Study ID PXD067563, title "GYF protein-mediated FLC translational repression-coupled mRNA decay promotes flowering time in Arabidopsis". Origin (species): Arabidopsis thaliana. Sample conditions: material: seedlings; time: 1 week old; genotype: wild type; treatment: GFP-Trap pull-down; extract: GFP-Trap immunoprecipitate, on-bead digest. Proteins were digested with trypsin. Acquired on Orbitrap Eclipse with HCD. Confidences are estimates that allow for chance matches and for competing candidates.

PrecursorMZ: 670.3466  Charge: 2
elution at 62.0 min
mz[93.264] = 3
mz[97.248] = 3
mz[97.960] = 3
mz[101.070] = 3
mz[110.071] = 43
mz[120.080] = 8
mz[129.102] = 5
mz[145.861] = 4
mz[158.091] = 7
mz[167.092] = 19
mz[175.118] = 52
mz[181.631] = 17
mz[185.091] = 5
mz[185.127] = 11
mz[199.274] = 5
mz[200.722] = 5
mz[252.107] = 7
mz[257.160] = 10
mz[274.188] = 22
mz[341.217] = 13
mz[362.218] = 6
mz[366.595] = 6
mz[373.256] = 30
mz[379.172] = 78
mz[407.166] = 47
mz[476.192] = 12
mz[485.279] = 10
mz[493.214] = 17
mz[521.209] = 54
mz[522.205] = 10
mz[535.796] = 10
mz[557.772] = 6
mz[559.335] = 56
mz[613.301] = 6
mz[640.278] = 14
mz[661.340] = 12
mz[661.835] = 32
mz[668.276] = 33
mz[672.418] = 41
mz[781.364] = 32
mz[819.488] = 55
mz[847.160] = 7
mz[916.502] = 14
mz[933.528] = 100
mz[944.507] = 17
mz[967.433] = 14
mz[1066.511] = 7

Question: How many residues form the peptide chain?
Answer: Peptide length = 11 residues.

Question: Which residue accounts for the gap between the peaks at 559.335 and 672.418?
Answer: Peak-to-peak difference 113.083; matches leucine or isoleucine (L/I), residue mass 113.084.

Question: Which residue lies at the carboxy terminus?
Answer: Arginine, symbol R.

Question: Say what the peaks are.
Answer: 175.118 is y1 +R; 274.188 is y2 +V; 373.256 is y3 +V; 559.335 is y4 +W; 672.418 is y5 +L; 819.488 is y6 +F; 933.528 is y7 +N; 535.796 is y8 2+ +H; 407.166 is b4; 521.209 is b5 +N; 668.276 is b6 +F; 781.364 is b7 +L; 967.433 is b8 +W; 1066.511 is b9 +V; 158.091 is y1-NH3; 257.160 is y2-NH3; 916.502 is y7-NH3; 252.107 is b5-H2O 2+; 185.091 is a2; 379.172 is a4; 493.214 is a5; 640.278 is a6; 661.340 is precursor-H2O 2+; 661.835 is precursor-NH3 2+; 101.070 is imm(Q); 110.071 is imm(H); 120.080 is imm(F)

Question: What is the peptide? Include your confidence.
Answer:
#1 (-17.03)-QTGHNFLWVVR: 0.99

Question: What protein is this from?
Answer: UDP-glycosyltransferase 74D1 (UGT74D1, Q9SKC5), residues 297 to 307 (shared; other genes: 2).

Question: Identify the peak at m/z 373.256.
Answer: The ion y3 gives the peak at m/z 373.256; it corresponds to the last 3 residues (VVR), charge 1+.

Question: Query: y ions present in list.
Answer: y1, y2, y3, y4, y5, y6, y7 and y8.